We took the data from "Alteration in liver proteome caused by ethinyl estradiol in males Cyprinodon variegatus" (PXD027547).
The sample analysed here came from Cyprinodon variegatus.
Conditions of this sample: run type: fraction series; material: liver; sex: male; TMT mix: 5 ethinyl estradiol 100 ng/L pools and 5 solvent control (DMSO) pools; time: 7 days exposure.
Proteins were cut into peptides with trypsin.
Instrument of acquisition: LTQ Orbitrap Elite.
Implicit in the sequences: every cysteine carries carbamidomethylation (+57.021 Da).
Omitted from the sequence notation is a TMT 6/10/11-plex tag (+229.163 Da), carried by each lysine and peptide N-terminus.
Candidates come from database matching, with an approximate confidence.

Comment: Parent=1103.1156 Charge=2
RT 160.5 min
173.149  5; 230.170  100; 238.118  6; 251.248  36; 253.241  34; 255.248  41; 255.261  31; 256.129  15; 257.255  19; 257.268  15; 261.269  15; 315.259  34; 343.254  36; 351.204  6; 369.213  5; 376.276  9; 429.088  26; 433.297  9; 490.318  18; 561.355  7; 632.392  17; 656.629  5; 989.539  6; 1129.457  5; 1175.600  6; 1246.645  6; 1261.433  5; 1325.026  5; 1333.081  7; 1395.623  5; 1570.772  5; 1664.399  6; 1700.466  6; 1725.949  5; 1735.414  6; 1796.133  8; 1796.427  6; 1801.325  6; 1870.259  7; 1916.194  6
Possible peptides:
#1 LPGTIFTAADEVEAAGGK [0.99]
Formula: C93[13C]8H163N21[15N]2O31 | Precursor error: +3.3 ppm | Intensity explained: 46%
Explained peaks: 230.170: intact tag, 238.118: PGT-H2O internal, 256.129: PGT internal, 315.259: a1, 343.254: b1, 369.213: PGTI internal, 376.276: y1, 433.297: y2, 490.318: y3, 561.355: y4, 632.392: y5, 989.539: y8, 1175.600: y10, 1246.645: y11